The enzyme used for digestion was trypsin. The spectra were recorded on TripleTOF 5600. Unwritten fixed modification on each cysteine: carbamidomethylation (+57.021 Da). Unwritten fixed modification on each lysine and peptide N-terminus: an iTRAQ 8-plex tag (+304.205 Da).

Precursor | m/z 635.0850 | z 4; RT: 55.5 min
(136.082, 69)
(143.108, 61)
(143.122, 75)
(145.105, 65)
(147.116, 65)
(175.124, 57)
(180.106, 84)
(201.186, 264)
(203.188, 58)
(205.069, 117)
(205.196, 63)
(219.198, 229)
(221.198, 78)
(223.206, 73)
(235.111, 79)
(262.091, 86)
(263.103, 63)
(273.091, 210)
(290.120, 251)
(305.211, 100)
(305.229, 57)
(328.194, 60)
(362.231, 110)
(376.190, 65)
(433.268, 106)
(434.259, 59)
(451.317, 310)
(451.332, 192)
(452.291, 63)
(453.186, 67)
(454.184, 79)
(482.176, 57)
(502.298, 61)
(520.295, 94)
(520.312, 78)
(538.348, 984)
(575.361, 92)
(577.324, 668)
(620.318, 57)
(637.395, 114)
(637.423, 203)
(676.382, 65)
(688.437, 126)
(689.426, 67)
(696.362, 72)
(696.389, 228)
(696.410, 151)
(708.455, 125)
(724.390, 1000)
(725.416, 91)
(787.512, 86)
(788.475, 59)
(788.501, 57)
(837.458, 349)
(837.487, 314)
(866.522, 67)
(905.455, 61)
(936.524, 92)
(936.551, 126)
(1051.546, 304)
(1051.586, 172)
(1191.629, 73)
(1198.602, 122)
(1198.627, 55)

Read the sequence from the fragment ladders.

The precursor has m/z 635.0850 and charge 4+, which gives a neutral mass of 2536.311 Da.

y ladder (C-terminus first), start = water + proton (19.018):
y1 451.317: +432.299 = K(+304.21)
y2 538.348: +87.031 = S
y3 637.423: +99.075 = V
y4 708.455: +71.032 = A
y6 866.522: +158.067 = a gap that fits A + S, or G + T (order open)
From the last y ion to the intact peptide (MH+): 1670.80 = a gap (residues unknown)

Series: b; read from: N-terminus; start: a proton (1.007):
b1 362.231: +361.224 = G with the terminal +304.21
b2 433.268: +71.037 = A
b3 520.295: +87.027 = S
b4 577.324: +57.029 = G
b5 724.390: +147.066 = F
b6 837.487: +113.097 = L/I
b7 936.551: +99.064 = V
b8 1051.586: +115.035 = D

b 1051.586 plus y 866.522 differs from the neutral mass plus two protons by 620.22 = a gap (residues unknown)

So far the sequence reads GASGFLVD<620.22><158.067>AVSK, with masses in place of the unread parts. Read L as L or I.

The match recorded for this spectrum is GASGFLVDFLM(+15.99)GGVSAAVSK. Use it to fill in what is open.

FLM(+15.99)GGV weighs 620.299, for the gap of 620.22.
SA weighs 158.069, for the gap of 158.067.
The peptide's calculated mass is 2536.382 Da.

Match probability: 0.99
Fragment annotation:
y1: 451.317
y2: 538.348
y3: 637.423
y4: 708.455
y6: 866.522
b1: 362.231
b2: 433.268
b3: 520.295
b4: 577.324
b5: 724.390
b6: 837.487
b7: 936.551
b8: 1051.586
b9: 1198.627
b3-H2O: 502.298
int DF: 263.103
tag ion: 305.211